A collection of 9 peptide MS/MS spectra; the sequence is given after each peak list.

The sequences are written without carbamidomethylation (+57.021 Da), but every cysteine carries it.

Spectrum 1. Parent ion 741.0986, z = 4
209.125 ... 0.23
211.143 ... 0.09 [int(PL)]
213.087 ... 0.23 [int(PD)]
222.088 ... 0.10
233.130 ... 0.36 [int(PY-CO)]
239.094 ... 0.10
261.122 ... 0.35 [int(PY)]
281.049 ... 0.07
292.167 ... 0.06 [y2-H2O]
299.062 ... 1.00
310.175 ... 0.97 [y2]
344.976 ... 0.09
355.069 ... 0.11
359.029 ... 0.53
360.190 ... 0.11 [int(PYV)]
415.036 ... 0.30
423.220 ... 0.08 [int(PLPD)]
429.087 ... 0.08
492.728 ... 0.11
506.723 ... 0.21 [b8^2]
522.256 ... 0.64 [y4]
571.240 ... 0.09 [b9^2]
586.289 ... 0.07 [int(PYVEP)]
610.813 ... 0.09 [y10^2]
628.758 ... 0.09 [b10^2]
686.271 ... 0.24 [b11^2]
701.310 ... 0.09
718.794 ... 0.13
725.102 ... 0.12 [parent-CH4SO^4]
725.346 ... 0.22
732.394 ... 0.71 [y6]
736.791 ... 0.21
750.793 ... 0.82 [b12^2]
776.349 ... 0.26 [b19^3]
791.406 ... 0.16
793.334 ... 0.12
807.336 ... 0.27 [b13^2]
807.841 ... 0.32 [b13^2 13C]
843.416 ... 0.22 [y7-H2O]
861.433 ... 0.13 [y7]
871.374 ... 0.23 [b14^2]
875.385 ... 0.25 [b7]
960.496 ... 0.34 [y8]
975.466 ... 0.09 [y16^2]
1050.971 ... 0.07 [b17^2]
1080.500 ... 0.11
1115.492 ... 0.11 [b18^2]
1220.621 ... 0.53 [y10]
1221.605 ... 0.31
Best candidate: DRWM[Oxidation]NVGHEDDELKPYVEPLPDYK
Match confidence: confident, 98%
Could also be: none found
Mods: oxidation on M4
Formula: C132H193N33O43S
Calculated mass: 2960.3651 Da
Backbone bonds with an ion: 14 of 23
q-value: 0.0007
Protein's organism: Homo sapiens
Neutral mass: 2960.365 Da

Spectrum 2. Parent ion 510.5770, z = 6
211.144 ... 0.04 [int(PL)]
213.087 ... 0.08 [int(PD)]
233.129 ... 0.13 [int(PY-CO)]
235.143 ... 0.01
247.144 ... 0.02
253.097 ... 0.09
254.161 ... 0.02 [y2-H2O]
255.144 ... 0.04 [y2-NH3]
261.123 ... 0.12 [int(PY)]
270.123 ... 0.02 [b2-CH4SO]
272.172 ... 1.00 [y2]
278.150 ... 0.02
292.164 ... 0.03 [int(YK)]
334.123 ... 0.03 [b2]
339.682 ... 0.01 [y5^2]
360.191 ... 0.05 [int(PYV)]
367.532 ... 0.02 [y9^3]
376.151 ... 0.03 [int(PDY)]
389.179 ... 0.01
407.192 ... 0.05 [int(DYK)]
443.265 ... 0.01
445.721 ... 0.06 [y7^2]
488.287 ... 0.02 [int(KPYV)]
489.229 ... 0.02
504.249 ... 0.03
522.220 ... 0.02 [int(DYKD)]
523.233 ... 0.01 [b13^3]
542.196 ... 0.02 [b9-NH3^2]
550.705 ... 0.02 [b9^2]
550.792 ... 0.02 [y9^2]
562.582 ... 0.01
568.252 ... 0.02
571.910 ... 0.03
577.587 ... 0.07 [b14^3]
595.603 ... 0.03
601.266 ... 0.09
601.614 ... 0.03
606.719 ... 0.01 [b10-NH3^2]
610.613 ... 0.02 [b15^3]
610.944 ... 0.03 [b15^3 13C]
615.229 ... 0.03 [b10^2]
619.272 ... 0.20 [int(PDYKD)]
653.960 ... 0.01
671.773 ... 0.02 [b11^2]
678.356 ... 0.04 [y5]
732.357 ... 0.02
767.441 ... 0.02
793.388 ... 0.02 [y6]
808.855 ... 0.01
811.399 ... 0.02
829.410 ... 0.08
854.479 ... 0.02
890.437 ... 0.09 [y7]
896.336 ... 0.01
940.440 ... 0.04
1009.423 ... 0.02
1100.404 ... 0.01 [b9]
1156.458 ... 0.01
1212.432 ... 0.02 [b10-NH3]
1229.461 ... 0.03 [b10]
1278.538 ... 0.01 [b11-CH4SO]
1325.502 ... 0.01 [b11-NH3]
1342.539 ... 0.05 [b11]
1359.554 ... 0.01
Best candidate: WM[Oxidation]NVGHEDDELKPYVEPLPDYKDPR
Match confidence: probable, 95%
Could also be: none found
Mods: oxidation on M2
Formula: C137H200N34O44S
Calculated mass: 3057.4178 Da
Backbone bonds with an ion: 12 of 24
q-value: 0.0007
Protein's organism: Homo sapiens
Neutral mass: 3057.418 Da

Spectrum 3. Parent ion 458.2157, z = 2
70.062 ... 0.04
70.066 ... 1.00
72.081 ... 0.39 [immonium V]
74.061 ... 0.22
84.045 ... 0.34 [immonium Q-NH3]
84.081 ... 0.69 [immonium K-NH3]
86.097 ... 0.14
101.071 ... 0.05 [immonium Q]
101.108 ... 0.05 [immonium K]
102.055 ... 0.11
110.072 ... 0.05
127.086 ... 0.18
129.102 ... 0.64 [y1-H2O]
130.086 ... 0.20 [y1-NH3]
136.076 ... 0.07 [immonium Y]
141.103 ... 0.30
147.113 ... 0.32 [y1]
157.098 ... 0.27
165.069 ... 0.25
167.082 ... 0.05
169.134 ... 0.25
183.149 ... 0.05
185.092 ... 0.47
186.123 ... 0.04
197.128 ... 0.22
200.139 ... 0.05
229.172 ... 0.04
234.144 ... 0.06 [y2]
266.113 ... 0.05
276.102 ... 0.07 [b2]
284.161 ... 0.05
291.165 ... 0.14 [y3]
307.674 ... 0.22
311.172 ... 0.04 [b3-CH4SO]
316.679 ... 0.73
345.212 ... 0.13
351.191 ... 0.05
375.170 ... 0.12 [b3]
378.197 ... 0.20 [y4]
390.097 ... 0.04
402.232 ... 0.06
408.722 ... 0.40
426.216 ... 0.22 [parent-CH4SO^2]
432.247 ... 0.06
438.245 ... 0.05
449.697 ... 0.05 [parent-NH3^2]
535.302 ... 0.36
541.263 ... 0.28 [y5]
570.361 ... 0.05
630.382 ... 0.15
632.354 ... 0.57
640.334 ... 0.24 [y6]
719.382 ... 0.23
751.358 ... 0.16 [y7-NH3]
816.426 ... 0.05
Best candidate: M[Oxidation]QVYSGSK
Match confidence: confident, 99%
Could also be: none found
Mods: oxidation on M1
Formula: C38H62N10O14S
Calculated mass: 914.4168 Da
Backbone bonds with an ion: 6 of 7
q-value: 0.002
Protein's organism: Homo sapiens
Neutral mass: 914.417 Da

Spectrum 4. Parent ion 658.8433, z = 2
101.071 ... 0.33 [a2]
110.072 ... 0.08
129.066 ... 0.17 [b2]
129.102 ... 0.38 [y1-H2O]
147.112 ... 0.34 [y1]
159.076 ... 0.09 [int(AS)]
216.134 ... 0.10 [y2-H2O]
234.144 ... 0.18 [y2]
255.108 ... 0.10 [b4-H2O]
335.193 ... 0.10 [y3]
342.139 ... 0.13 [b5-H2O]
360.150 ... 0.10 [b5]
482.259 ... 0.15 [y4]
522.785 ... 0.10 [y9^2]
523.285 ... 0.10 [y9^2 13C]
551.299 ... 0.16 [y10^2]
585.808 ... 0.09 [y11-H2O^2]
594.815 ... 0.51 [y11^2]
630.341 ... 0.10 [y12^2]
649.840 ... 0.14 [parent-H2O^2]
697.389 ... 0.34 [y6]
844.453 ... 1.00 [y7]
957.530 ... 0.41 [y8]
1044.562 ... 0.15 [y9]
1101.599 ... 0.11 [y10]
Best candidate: GASGSIFSKFTSK
Match confidence: confident, 99%
Could also be: none found
Mods: none
Formula: C59H93N15O19
Calculated mass: 1315.6772 Da
Backbone bonds with an ion: 11 of 12
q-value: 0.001
Protein's organism: Homo sapiens
Neutral mass: 1315.672 Da

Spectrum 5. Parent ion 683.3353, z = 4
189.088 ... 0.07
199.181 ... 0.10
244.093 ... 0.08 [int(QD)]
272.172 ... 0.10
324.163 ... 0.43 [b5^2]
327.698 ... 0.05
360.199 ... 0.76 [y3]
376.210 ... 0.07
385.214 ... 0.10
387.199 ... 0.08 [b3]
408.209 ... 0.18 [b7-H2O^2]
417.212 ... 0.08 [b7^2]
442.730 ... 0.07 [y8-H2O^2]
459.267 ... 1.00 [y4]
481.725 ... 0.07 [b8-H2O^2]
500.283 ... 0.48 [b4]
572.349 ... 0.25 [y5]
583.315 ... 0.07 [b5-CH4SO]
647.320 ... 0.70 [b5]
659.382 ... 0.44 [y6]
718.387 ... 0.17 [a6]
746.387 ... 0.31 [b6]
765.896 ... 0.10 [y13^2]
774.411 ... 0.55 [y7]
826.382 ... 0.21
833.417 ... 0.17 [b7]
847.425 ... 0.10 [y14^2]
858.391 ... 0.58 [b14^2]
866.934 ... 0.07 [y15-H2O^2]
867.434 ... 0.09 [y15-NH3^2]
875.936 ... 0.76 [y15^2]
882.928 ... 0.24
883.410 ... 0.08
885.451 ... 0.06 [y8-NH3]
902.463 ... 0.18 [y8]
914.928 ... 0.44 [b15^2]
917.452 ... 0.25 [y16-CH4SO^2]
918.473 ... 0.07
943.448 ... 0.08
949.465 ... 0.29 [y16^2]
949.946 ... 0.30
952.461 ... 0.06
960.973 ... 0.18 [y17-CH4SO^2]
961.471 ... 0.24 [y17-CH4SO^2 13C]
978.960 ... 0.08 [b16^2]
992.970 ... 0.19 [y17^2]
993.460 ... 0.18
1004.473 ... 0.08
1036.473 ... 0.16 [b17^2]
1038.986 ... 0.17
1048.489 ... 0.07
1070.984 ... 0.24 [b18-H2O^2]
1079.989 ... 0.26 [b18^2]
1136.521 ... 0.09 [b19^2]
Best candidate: RTELM[Oxidation]VSM[Oxidation]GYTREEIQDSLVGQR
Match confidence: confident, 99%
Could also be: none found
Mods: oxidation on M5 and oxidation on M8
Formula: C112H188N34O41S2
Calculated mass: 2729.3113 Da
Backbone bonds with an ion: 15 of 22
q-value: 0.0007
Protein's organism: Homo sapiens
Neutral mass: 2729.312 Da

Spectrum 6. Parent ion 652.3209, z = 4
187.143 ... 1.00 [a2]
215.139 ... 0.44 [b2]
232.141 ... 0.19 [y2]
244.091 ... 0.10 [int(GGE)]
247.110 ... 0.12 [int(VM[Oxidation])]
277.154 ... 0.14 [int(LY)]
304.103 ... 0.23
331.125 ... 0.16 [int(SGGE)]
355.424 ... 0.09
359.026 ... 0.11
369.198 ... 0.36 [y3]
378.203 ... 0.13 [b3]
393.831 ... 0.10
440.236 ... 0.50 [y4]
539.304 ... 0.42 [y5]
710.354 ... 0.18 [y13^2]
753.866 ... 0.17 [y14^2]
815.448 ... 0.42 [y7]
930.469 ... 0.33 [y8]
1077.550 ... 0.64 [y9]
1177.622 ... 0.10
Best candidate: TLYLVM[Oxidation]EYASGGEVFDYLVAHGR
Match confidence: confident, 99%
Could also be: none found
Mods: oxidation on M6
Formula: C119H176N28O36S
Calculated mass: 2605.2523 Da
Backbone bonds with an ion: 11 of 22
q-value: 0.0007
Neutral mass: 2605.254 Da

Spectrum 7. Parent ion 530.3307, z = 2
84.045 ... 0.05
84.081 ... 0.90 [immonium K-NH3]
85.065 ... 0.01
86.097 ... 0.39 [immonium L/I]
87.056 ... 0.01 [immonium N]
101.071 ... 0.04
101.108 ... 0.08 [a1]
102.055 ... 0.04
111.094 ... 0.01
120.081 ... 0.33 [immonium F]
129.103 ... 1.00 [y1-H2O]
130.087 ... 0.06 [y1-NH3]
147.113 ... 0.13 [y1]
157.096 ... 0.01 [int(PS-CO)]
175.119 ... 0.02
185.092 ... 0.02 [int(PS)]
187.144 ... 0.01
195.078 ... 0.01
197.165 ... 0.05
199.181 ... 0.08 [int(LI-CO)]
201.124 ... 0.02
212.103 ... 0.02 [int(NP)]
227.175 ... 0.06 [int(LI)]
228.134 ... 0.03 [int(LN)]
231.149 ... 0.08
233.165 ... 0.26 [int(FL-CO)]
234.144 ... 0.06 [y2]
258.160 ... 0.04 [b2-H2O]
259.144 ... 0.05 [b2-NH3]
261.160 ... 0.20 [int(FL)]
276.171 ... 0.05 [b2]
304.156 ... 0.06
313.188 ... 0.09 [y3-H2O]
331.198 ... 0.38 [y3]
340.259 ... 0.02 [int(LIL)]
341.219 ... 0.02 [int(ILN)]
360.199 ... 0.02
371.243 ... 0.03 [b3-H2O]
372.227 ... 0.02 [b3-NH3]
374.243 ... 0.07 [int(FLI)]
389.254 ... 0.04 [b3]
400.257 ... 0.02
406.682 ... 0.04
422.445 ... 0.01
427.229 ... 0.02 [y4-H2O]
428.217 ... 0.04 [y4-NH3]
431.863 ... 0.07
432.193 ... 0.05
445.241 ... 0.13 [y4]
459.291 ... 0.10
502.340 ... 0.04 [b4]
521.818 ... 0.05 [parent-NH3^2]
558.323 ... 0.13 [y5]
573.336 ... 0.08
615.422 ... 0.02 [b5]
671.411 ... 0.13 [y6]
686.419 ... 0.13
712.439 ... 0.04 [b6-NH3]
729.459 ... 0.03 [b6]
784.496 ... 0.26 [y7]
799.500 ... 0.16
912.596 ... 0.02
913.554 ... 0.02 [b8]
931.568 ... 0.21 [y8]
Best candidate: KFLILNPSK
Match confidence: confident, 99%
Could also be: none found
Mods: none
Formula: C51H86N12O12
Calculated mass: 1058.6488 Da
Backbone bonds with an ion: 8 of 8
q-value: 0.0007
Protein's organism: Homo sapiens
Neutral mass: 1058.647 Da

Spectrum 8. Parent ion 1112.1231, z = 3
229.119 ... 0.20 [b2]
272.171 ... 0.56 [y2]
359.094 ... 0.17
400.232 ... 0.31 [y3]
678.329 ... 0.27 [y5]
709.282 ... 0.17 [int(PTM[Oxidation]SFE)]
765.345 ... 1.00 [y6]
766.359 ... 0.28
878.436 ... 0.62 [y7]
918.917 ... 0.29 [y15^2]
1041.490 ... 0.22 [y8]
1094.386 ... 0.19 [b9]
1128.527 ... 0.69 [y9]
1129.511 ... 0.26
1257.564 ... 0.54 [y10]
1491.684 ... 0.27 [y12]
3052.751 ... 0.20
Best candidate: VEETDM[Oxidation]EDEFEQPTM[Oxidation]SFESYLSYDQPR
Match confidence: probable, 90%
Could also be: none found
Mods: oxidation on M6 and oxidation on M15
Formula: C142H204N32O57S2
Calculated mass: 3333.3490 Da
Backbone bonds with an ion: 12 of 26
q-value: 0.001
Protein's organism: Homo sapiens
Neutral mass: 3333.347 Da

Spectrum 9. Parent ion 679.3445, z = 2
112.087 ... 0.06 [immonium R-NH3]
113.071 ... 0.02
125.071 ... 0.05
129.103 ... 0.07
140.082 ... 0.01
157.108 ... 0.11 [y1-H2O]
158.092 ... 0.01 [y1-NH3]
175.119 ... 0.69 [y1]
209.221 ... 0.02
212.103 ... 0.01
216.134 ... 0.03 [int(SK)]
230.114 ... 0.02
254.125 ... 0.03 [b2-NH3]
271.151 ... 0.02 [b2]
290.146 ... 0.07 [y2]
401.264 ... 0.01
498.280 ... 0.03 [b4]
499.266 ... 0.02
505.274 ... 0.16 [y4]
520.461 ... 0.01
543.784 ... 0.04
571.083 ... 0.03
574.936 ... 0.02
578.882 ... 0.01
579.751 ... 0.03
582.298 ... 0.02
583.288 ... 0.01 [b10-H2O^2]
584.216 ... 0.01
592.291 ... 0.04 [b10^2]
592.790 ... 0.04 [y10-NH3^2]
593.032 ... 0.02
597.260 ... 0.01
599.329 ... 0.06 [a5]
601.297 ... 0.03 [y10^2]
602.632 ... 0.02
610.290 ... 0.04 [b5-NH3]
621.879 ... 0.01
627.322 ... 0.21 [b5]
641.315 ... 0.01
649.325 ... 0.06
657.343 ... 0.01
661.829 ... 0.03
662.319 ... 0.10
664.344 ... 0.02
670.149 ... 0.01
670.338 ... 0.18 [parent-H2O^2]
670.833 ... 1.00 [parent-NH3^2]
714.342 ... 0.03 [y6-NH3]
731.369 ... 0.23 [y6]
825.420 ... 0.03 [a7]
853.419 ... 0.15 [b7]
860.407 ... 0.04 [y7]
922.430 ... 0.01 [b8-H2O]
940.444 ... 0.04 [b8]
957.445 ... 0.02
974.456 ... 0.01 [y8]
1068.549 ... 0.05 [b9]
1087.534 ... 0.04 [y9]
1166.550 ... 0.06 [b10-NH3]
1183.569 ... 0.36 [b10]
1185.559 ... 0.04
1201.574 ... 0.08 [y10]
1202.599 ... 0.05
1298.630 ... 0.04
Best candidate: RNLNEPESKDR
Match confidence: confident, 99%
Could also be: none found
Mods: none
Formula: C54H92N20O21
Calculated mass: 1356.6746 Da
Backbone bonds with an ion: 9 of 10
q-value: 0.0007
Protein's organism: Homo sapiens
Neutral mass: 1356.674 Da

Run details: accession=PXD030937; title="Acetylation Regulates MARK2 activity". Derived from Homo sapiens. MARK2-KR immunoprecipitated from transfected 293A cells, SDS-PAGE, band excised, reduced, alkylated, in-gel trypsin digested, C18 desalted; Easy nLC 1200, PepMap C18 25 cm, 60 min gradient, Q Exactive HF DDA top15 HCD; Proteome Discoverer search with phospho and acetyl variable modifications. Sample details: strain: 293A; material: immunopurified MARK2 gel band from transfected cells; genotype: MARK2-K82R (kinase inactive) overexpression. Cleaved with trypsin. Fragmentation: HCD; instrument: Q Exactive HF.